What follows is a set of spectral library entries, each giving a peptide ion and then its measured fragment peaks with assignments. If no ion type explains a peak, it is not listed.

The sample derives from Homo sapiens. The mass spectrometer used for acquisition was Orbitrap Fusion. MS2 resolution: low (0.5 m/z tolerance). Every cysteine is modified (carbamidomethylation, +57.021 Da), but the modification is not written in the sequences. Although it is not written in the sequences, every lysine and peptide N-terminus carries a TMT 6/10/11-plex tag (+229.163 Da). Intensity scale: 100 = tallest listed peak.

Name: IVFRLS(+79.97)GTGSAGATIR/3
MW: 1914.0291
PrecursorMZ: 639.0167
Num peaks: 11
174.98 3 y1
373.33 7 b4++
464.48 5 b6-H3PO4++
586.02 3 y12++
589.35 2 b3
606.64 100 prec-H3PO4+++
633.25 7 prec-H2O+++
732.32 2 y8
733.29 1 y8 isotope
765.80 4 b14-H3PO4++
890.42 3 y10
Probability: 95%

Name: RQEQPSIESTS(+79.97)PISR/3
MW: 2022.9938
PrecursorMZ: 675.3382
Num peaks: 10
472.22 64 y4
473.21 5 y4 isotope
534.79 15 b7++
599.29 39 b8++
727.86 100 b11-H3PO4++
729.27 9 y7-H3PO4
771.41 10 b4
827.26 5 y7
858.31 7 y8-H3PO4
882.00 7 b13++
Probability: 90%
Lower-ranked matches: RQEQPSIES(+79.97)TSPISR, probability 10%

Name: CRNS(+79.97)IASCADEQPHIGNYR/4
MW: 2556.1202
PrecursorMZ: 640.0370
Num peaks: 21
365.11 21 b4-H3PO4++
380.30 19 y6++
428.82 39 y7++
457.16 11 b6-H3PO4++
501.02 11 b7-H3PO4++
509.20 41 y4
580.91 16 b8-H3PO4++
600.81 7 y16-H3PO4+++
604.39 7 y5-H2O
615.61 100 prec-H3PO4++++
616.29 15 b9-H3PO4++
622.29 35 y5
635.72 12 prec-H2O++++
673.77 36 b10-H3PO4++
759.49 16 y6
773.82 12 y13++
787.60 7 b11++
802.34 33 b12-H3PO4++
851.36 9 b12++ or b13-H3PO4++
856.33 47 y7
857.35 11 y7 isotope
Probability: 99%